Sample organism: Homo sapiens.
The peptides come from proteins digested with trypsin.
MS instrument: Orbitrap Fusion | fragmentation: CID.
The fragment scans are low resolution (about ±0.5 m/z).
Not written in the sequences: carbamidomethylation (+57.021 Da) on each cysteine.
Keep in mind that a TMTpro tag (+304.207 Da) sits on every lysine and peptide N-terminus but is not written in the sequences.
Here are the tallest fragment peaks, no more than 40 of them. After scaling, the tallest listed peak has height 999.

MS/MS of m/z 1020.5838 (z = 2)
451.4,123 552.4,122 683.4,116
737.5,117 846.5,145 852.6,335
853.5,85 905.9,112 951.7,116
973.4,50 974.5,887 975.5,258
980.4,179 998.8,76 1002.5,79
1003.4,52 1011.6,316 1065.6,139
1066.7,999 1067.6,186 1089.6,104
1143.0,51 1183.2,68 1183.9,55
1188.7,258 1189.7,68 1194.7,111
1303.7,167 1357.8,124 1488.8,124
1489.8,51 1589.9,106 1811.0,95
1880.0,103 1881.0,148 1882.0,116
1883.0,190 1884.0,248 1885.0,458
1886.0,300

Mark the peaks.
451.4 = y1; 552.4 = y2; 683.4 = y3; 846.5 = y4; 974.5 = y6; 1089.6 = y7; 1188.7 = y8; 1303.7 = y9; 737.5 = b1; 852.6 = b2; 951.7 = b3; 1066.7 = b4; 1194.7 = b6; 1357.8 = b7; 1488.8 = b8; 1589.9 = b9; 1011.6 = precursor-H2O++; 853.5 = b2 iso1; 975.5 = y6 iso1; 1067.6 = b4 iso1; 1189.7 = y8 iso1; 1489.8 = b8 iso1

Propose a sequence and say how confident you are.
KDVDGAYMTK
Posterior probability: 0.99

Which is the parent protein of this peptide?
Keratin, type II cytoskeletal 1 (KRT1, P04264), residues 289 to 298.

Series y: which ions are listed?
y1, y2, y3, y4, y6, y7, y8 and y9.